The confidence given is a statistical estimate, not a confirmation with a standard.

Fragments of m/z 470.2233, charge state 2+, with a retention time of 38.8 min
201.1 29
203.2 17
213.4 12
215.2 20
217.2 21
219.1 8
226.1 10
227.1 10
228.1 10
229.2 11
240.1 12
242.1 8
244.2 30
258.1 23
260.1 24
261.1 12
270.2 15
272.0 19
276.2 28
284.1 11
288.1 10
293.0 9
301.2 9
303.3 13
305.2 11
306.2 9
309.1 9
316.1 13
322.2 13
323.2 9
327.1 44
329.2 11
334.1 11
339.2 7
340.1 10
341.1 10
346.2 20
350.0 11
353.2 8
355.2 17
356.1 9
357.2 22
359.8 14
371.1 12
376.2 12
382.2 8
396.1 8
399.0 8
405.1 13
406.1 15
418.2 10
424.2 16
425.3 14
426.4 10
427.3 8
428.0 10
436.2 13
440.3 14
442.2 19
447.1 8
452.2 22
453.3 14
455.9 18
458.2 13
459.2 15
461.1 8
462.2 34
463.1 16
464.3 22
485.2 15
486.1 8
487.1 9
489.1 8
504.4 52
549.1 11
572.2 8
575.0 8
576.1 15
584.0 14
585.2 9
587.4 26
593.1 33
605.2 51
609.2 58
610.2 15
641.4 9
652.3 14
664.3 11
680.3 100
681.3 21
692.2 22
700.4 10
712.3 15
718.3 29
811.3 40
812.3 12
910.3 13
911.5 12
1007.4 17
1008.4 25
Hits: {"GAMAFWEK": "99%"}
PTMs: none; Theoretical neutral mass: 938.4320 Da; Precursor error: +0.0 ppm; Share of listed intensity explained: 23%; Protein: Putative ring-cleaving dioxygenase MhqO (mhqO, P96693); Residues: 89-96; Measured neutral mass: 938.432 Da
Peak labels: 242.1 = b3-H2O, 258.1 = y2-H2O, 260.1 = b3, 276.2 = y2, 461.1 = p-H2O 2+, 462.2 = y3, 609.2 = y4, 610.2 = y4 isotope, 664.3 = b6, 680.3 = y5, 681.3 = y5 isotope, 811.3 = y6, 812.3 = y6 isotope

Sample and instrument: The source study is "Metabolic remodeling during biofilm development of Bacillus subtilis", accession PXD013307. Source organism: Bacillus subtilis subsp. subtilis NCIB 3610 = ATCC 6051 = DSM 10. Digestion: trypsin. Which fragmentation method? HCD. Fragments were measured at unit resolution, so match them within 0.5 m/z.